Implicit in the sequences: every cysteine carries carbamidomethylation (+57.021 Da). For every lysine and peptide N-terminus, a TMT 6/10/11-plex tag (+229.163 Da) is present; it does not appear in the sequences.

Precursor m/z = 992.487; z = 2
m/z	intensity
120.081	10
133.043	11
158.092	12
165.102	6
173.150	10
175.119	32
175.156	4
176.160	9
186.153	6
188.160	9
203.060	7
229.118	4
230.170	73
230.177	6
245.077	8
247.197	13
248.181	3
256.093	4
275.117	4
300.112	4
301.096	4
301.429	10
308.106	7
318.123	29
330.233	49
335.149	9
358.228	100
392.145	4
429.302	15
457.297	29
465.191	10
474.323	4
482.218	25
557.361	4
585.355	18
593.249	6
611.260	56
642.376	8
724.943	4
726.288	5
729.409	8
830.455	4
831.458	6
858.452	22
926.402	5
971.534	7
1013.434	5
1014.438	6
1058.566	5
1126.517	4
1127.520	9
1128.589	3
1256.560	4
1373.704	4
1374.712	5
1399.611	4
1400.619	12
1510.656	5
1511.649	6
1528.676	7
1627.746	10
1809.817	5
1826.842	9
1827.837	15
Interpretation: QVQGSEISSIDEFCR (very high)
PTMs: only the fixed ones
Monoisotopic mass: 1982.9570 Da
Bond coverage: 13 of 14
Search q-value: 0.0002
Source protein: Vacuolar protein sorting-associated protein 28 homolog (Vps28, Q9D1C8)
Species: Mus musculus
Measured neutral mass: 1982.959 Da
Order taken from the database: S9-I10
Ions assigned:
120.081	10	immonium F
133.043	11	immonium C(cam)
158.092	12	y(1)-NH3
165.102	6	none
173.150	10	none
175.119	32	y(1)
175.156	4	none
176.160	9	none
186.153	6	none
188.160	9	none
203.060	7	none
229.118	4	internal ID
230.170	73	intact tag
230.177	6	none
245.077	8	internal DE
247.197	13	none
248.181	3	none
256.093	4	none
275.117	4	none
300.112	4	none
301.096	4	none
301.429	10	none
308.106	7	internal FC
318.123	29	y(2)-NH3
330.233	49	a(1)
335.149	9	y(2)
358.228	100	b(1)
392.145	4	internal DEF
429.302	15	a(2)
457.297	29	b(2)
465.191	10	y(3)-NH3
474.323	4	none
482.218	25	y(3)
557.361	4	a(3)
585.355	18	b(3)
593.249	6	y(4)-H2O
611.260	56	y(4)
642.376	8	b(4)
724.943	4	none
726.288	5	y(5)
729.409	8	b(5)
830.455	4	a(6)
831.458	6	none
858.452	22	b(6)
926.402	5	y(7)
971.534	7	b(7)
1013.434	5	y(8)
1014.438	6	none
1058.566	5	b(8)
1126.517	4	y(9)
1127.520	9	none
1128.589	3	none
1256.560	4	none
1373.704	4	b(11)
1374.712	5	b(11) isotope
1399.611	4	y(12)
1400.619	12	none
1510.656	5	y(13)-NH3
1511.649	6	y(13)-NH3 isotope
1528.676	7	none
1627.746	10	none
1809.817	5	none
1826.842	9	none
1827.837	15	none

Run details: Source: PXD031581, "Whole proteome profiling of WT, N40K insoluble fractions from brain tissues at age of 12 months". The sample material stems from Mus musculus. Sample conditions: run type: fraction series; material: hippocampus; time: 12 months of age; extract: RIPA-insoluble fraction (8 M urea, 2% SDS); tmt mix: wild type and N40K transgenic; fraction: 28. The protease here was trypsin. MS2 spectra: HCD, acquired on Q Exactive HF.